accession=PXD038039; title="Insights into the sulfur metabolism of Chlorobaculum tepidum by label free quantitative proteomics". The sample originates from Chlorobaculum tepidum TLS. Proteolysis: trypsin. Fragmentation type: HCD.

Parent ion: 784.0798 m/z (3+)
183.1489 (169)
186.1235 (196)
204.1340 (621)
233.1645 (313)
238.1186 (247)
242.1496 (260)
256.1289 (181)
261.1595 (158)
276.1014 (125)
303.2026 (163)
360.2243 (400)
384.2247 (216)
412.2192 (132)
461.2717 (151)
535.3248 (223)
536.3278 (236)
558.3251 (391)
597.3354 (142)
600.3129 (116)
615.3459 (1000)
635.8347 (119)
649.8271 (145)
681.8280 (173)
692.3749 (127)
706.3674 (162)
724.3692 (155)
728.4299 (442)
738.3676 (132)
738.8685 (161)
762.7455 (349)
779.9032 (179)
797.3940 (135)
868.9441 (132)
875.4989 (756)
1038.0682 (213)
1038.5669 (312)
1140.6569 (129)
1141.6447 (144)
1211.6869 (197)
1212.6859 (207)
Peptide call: AGM[Oxidation]GDEKRPIGSFIFLGPTGVGK
Reliability: very likely
Mods: oxidation on M3; Monoisotopic mass: 2349.2151 Da; Error: +1.0 ppm; Intensity explained: 70%; Protein match: Probable chaperone protein ClpB 1 (clpB1, Q8KG79); Position in protein: 162-184
Fragment matches:
| m/z | ion |
|---|---|
| 186.1235 | y2-H2O |
| 204.1340 | y2 |
| 233.1645 | int FI-CO |
| 238.1186 | int GPT-H2O |
| 256.1289 | int GPT |
| 261.1595 | int FI |
| 276.1014 | b3 |
| 303.2026 | y3 |
| 360.2243 | y4 |
| 412.2192 | int PTGVG |
| 461.2717 | y5 |
| 558.3251 | y6 |
| 597.3354 | y7-H2O |
| 615.3459 | y7 |
| 681.8280 | b13++ |
| 728.4299 | y8 |
| 738.3676 | b14++ |
| 738.8685 | b14++ iso1 |
| 762.7455 | parent-CH4SO+++ |
| 797.3940 | b8-CH4SO |
| 875.4989 | y9 |
| 1038.0682 | y20++ |
| 1038.5669 | y20++ iso1 |